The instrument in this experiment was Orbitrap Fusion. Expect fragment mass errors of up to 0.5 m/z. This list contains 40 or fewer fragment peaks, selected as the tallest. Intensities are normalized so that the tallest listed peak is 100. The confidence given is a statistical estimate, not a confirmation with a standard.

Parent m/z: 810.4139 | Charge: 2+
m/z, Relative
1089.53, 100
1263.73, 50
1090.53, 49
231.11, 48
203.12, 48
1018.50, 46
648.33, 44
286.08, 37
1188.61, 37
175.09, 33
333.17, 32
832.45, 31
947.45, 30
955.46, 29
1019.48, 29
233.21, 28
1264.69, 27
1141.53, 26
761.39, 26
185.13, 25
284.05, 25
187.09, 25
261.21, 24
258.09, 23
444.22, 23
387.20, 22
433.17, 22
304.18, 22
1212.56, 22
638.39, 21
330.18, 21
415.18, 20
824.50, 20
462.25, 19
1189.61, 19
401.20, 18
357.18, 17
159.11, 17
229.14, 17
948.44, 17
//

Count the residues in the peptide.
A total of 14 residues.

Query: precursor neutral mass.
1618.813 Da, where the mass equals 2 times (m/z − 1.00728).

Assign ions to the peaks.
185.13 (y(1) +R(+10.01)), 286.08 (y(2) +T), 387.20 (y(3) +T), 638.39 (y(5) +K(+8.01)D), 824.50 (y(7) +AD), 955.46 (y(8) +M), 1141.53 (y(10) +SV), 1212.56 (y(11) +A), 261.21 (b(2) +FL), 462.25 (b(4)-NH3), 233.21 (a(2))

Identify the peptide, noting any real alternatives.
FLFASVMADK(+8.01)DTTR(+10.01) 99%